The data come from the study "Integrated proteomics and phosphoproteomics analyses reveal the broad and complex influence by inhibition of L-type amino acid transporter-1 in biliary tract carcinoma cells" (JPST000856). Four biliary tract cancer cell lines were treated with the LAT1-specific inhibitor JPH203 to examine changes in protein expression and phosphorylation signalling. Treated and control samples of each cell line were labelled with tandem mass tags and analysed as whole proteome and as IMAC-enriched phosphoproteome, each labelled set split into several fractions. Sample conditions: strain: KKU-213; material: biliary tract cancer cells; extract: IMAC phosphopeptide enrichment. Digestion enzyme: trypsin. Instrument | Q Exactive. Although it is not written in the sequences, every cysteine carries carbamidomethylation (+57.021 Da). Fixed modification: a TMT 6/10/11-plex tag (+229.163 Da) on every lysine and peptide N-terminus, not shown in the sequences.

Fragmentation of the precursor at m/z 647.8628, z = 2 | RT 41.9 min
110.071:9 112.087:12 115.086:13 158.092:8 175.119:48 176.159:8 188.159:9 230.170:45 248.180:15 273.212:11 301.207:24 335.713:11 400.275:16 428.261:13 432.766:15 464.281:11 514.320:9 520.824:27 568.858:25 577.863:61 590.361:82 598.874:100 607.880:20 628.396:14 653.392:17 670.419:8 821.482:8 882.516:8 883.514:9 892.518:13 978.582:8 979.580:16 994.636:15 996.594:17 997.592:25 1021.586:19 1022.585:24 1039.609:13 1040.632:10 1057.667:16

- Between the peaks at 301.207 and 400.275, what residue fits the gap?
  The observed gap, 99.068, agrees with the residue mass of valine (V), 99.068.

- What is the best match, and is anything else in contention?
  1. AVNRVS(ph)AIR, probability 99%

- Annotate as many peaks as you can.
  parent-H3PO4^2 at 598.874, y(1) at 175.119, whole tag at 230.170, b(1) at 301.207, b(4)-NH3 at 653.392, b(2) at 400.275, y(4)-H3PO4 at 428.261, immonium R-NH3 at 112.087, a(1) at 273.212, b(4)^2 at 335.713, b(3) at 514.320, b(4) at 670.419, y(1)-NH3 at 158.092

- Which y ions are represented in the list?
  y1.

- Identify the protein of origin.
  Leucine-rich repeat-containing protein 1 (LRRC1, Q9BTT6), residues 451 to 459.

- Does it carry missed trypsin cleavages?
  The enzyme failed to cut after R4, giving a count of 1.